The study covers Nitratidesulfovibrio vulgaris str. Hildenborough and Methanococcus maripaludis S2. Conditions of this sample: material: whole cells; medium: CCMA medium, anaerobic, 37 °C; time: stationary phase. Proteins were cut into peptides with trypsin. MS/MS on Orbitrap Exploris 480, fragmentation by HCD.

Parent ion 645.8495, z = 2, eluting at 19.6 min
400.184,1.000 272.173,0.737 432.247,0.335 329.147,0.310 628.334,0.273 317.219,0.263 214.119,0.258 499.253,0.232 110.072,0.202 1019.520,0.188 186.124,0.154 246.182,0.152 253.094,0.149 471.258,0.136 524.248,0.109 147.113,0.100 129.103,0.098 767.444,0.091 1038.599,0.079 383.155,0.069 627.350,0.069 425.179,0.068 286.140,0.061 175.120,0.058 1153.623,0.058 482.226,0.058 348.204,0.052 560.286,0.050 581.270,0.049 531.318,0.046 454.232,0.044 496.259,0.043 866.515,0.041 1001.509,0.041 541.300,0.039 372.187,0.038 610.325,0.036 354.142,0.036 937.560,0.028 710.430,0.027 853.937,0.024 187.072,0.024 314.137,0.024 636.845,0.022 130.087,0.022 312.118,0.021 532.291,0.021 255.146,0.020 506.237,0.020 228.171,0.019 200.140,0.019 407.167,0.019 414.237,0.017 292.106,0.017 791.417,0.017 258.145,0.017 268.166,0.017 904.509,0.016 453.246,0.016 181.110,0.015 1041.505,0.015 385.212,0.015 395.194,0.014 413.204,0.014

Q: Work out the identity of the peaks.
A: y1+ +R (175.120), y2+ +P (272.173), y7+ (767.444), y8+ +V (866.515), y10+ +TA (1038.599), y11+ +D (1153.623), b2+ +HD (253.094), b3+ +T (354.142), b4+ +A (425.179), b5+ +V (524.248), b6+ +G (581.270), b10+ (1019.520), y2-NH3+ (255.146), b4-H2O+ (407.167), b5-H2O+ (506.237), b10-H2O+ (1001.509), p-H2O++ (636.845), int GPL (268.166), imm(H) (110.072)

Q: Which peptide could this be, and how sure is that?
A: HDTAVGPLIDPR (0.99)

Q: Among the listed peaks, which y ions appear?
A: y1, y2, y7, y8, y10 and y11.

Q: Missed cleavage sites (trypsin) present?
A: None were missed.

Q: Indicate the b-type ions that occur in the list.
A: b2, b3, b4, b5, b6 and b10.